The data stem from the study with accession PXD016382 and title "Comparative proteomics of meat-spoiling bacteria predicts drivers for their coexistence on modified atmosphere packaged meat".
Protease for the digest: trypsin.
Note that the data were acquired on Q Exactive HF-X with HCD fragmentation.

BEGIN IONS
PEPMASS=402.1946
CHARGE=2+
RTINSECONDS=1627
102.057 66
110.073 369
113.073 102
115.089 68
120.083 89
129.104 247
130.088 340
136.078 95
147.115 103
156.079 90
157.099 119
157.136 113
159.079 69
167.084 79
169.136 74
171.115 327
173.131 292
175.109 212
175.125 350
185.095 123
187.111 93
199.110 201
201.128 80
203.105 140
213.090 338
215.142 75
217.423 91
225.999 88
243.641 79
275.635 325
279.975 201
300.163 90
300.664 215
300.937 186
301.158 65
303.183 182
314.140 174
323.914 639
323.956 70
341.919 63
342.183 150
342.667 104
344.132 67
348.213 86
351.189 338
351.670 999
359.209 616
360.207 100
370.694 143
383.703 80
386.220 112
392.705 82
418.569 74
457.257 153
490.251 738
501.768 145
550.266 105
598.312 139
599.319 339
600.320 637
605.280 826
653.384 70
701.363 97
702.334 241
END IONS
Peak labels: [(359.209, "y3"), (490.251, "y4"), (605.280, "y5"), (702.334, "y6"), (351.670, "y6(2+)"), (199.110, "b2"), (314.140, "b3"), (342.183, "y3-NH3"), (342.667, "y6-H2O(2+)"), (171.115, "a2"), (344.132, "int PDM")]
Top hit: TPDMPSR
ID confidence: 0.95
Theoretical neutral mass: 802.3643 Da
Explained intensity: 34%
Bond coverage: 4 of 6
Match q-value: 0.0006
Neutral mass: 802.375 Da
Order taken from the database: P5-R7